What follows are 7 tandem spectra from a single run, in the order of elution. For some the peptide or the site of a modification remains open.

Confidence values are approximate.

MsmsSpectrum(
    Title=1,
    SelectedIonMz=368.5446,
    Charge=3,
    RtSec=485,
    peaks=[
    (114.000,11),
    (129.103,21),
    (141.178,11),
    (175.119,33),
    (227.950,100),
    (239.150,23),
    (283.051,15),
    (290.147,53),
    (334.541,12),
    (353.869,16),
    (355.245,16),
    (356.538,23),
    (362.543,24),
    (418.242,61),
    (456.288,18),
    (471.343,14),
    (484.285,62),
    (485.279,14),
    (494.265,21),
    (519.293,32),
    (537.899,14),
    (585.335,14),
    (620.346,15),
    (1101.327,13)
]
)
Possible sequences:
* VRVETTKDR (confident, 99%)
Peak annotations:
| m/z | ion |
|---|---|
| 175.12 | y(1) |
| 239.15 | b(2)-NH3 |
| 290.15 | y(2) |
| 355.25 | b(3) |
| 362.54 | parent-H2O+++ |
| 418.24 | y(3) |
| 484.29 | b(4) |
| 494.27 | y(8)-NH3++ |
| 519.29 | y(4) |
| 585.34 | b(5) |

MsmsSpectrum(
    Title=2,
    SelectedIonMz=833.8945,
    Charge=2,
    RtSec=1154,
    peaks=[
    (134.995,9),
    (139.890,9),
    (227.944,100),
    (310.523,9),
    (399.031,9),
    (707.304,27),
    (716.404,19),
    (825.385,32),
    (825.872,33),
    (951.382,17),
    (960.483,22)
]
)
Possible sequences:
* RYNSADEDNVTQVR (tentative, 60%)
* something else (tentative, 40%)
Peak annotations:
| m/z | ion |
|---|---|
| 707.30 | b(6) |
| 716.40 | y(6) |
| 825.39 | parent-NH3++ |
| 951.38 | b(8) |
| 960.48 | y(8) |

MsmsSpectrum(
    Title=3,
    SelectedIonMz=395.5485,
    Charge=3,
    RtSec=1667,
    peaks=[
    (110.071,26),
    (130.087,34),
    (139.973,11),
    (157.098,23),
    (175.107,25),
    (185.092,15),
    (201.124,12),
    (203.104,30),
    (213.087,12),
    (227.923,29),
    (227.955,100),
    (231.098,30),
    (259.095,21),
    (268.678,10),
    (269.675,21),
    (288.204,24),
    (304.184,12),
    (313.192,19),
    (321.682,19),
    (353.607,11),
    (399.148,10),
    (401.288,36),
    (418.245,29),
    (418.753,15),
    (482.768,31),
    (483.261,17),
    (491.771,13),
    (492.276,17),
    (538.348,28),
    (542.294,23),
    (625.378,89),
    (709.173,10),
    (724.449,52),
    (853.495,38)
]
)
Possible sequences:
* TTEEVSHILR (confident, 99%)
Peak annotations:
| m/z | ion |
|---|---|
| 110.07 | Imm-H |
| 175.11 | a(2) |
| 185.09 | b(2)-H2O |
| 203.10 | b(2) |
| 213.09 | TE-H2O internal |
| 231.10 | TE internal |
| 259.10 | EE internal |
| 269.68 | y(4)++ |
| 288.20 | y(2) |
| 304.18 | y(5)-H2O++ |
| 313.19 | y(5)++ |
| 401.29 | y(3) |
| 418.25 | y(7)-H2O++ |
| 482.77 | y(8)-H2O++ |
| 483.26 | y(8)-NH3++ |
| 491.77 | y(8)++ |
| 538.35 | y(4) |
| 542.29 | y(9)++ |
| 625.38 | y(5) |
| 724.45 | y(6) |
| 853.50 | y(7) |

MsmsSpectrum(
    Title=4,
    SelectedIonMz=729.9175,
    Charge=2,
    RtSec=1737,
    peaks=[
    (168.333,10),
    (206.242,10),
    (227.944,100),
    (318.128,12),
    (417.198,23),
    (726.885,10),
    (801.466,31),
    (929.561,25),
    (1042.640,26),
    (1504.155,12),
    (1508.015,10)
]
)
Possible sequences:
* STEVLKAQSAGVIR (fairly confident, 90%)
Peak annotations:
| m/z | ion |
|---|---|
| 318.13 | b(3) |
| 417.20 | b(4) |
| 801.47 | y(8) |
| 929.56 | y(9) |
| 1042.64 | y(10) |

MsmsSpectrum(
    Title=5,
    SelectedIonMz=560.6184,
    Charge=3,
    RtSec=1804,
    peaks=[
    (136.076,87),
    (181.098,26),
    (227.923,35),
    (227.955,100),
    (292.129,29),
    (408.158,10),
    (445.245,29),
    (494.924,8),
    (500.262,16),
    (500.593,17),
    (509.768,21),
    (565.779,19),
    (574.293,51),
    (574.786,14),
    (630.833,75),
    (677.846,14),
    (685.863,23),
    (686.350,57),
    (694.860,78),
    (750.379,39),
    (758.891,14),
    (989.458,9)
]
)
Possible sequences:
* YQQLEEASASLRER (fairly confident, 90%)
Peak annotations:
| m/z | ion |
|---|---|
| 136.08 | Imm-Y |
| 292.13 | b(2) |
| 445.25 | y(8)++ |
| 509.77 | y(9)++ |
| 565.78 | y(10)-NH3++ |
| 574.29 | y(10)++ |
| 630.83 | y(11)++ |
| 685.86 | y(12)-H2O++ |
| 686.35 | y(12)-NH3++ |
| 694.86 | y(12)++ |
| 750.38 | y(13)-NH3++ |
| 758.89 | y(13)++ |

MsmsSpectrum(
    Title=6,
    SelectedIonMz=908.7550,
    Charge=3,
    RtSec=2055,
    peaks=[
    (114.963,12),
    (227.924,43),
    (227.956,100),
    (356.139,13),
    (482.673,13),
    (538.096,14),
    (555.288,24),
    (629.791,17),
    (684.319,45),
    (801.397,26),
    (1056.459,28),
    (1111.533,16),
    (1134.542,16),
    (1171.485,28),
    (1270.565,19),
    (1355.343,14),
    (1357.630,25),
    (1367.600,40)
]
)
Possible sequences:
* EGAAEPARVTEM[Oxidation]VPVDAADDEPGPER (fairly confident, 90%)
Peak annotations:
| m/z | ion |
|---|---|
| 555.29 | y(5) |
| 629.79 | b(12)++ |
| 684.32 | y(6) |
| 1056.46 | y(10) |
| 1111.53 | b(11) |
| 1171.49 | y(11) |
| 1270.57 | y(12) |
| 1357.63 | b(13) |
| 1367.60 | y(13) |

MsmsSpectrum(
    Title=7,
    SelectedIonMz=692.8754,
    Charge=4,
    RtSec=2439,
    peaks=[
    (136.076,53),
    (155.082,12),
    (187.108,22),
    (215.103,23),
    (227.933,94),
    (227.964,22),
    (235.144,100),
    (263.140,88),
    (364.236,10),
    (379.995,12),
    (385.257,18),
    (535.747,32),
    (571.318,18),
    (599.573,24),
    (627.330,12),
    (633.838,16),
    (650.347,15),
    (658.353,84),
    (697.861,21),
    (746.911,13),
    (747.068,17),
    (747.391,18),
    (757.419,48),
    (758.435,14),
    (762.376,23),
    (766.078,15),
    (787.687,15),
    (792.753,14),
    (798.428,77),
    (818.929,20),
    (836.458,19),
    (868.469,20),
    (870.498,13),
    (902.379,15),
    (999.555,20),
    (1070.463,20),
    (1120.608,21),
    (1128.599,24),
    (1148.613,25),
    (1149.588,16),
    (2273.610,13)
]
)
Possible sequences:
* YVLPGPGQGRPYVQKEELVSGELPR (fairly confident, 90%)
Peak annotations:
| m/z | ion |
|---|---|
| 136.08 | Imm-Y |
| 155.08 | PG internal |
| 187.11 | VS internal |
| 235.14 | a(2) |
| 263.14 | b(2) |
| 385.26 | y(3) |
| 571.32 | y(5) |
| 658.35 | y(6) |
| 747.07 | y(20)+++ |
| 757.42 | y(7) |
| 766.08 | y(21)+++ |
| 798.43 | y(22)+++ |
| 870.50 | y(8) |
| 999.56 | y(9) |
| 1128.60 | y(10) |
| 1148.61 | y(21)++ |

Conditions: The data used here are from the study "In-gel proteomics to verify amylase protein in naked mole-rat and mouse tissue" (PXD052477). Species in the dataset: Mus musculus and Heterocephalus glaber. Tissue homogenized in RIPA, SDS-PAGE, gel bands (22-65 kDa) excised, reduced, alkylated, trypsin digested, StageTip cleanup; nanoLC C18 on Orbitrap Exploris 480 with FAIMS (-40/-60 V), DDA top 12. Recorded for this sample: extract: in-gel tryptic digest. Proteins were proteolysed with trypsin. Setup: Orbitrap Exploris 480, HCD.